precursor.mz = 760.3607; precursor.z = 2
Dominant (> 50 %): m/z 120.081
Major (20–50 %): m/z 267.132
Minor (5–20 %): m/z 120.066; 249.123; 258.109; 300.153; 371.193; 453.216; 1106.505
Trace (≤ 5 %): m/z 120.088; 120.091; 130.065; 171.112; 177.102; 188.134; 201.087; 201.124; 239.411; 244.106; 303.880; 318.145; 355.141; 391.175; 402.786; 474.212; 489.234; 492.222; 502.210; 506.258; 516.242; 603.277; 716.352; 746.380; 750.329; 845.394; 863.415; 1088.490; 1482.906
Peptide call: LGEAYTVEWGFFT
Probability correct: 99%
PTMs: none
Precursor error: +2.5 ppm
Protein match: Sucrase-isomaltase, intestinal (Mgam, A0A571BF69)
Fragment ions: 120.07 [y1], 120.08 [imm(F)], 171.11 [b2], 201.09 [int EA], 201.12 [int TV], 244.11 [int WG], 249.12 [y2-H2O], 258.11 [int GEA], 267.13 [y2], 300.15 [b3], 371.19 [b4], 391.18 [int WGF], 453.22 [y4-H2O], 516.24 [b5-H2O], 716.35 [b7-H2O], 845.39 [b8-H2O], 863.42 [b8], 1088.49 [b10-H2O], 1106.51 [b10]

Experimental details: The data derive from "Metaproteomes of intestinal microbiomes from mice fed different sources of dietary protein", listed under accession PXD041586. The sample: strain: C57BL/6J; material: feces; treatment: 20% casein protein diet. Protein digestion was performed with trypsin. Acquisition details: instrument Q Exactive HF, fragmentation HCD.